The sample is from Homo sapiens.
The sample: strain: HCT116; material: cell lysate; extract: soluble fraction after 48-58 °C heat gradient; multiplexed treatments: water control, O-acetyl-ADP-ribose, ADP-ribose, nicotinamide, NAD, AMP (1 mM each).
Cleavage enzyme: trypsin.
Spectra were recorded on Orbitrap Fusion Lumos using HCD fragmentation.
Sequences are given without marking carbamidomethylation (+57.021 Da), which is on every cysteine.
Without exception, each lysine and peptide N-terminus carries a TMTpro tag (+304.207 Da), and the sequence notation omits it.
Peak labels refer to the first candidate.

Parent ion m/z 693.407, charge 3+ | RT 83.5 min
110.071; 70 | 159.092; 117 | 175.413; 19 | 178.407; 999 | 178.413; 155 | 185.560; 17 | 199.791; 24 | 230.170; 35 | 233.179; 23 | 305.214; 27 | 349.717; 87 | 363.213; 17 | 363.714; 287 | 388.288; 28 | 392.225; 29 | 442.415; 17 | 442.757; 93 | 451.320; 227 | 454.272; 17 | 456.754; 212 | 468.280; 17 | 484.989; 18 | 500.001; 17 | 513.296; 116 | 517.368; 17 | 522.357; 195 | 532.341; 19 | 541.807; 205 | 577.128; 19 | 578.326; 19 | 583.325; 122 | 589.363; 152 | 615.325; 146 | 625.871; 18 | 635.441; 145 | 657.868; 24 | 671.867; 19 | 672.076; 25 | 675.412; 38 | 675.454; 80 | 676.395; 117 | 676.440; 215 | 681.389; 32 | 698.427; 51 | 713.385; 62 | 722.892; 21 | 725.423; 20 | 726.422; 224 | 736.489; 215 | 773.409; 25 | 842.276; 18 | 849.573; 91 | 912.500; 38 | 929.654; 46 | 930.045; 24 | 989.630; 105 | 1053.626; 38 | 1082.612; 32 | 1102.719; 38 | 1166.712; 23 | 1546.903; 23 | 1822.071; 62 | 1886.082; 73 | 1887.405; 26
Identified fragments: 110.071 [Imm-H], 159.092 [Imm-W], 305.214 [intact tag], 363.714 [b4++], 451.320 [y1], 456.754 [b5++], 513.296 [b6++], 522.357 [y2], 532.341 [b2], 541.807 [b7++], 589.363 [b3], 615.325 [b8++], 635.441 [y3], 671.867 [b9++], 672.076 [precursor-CH4SO+++], 698.427 [a4], 713.385 [b10-H2O++], 726.422 [b4], 736.489 [y4], 849.573 [y5], 912.500 [b5], 989.630 [y7-CH4SO], 1053.626 [y7], 1082.612 [b7], 1102.719 [y8-CH4SO], 1166.712 [y8]
ID: NLGHWLGM(ox)ITLAK
Confidence: near certain
Modified residues: oxidation on M8; Calculated monoisotopic mass: 2077.2003 Da; Bonds covered: 11 of 12; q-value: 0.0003; Precursor neutral mass: 2077.199 Da; Residues the ladder does not order: N1-L2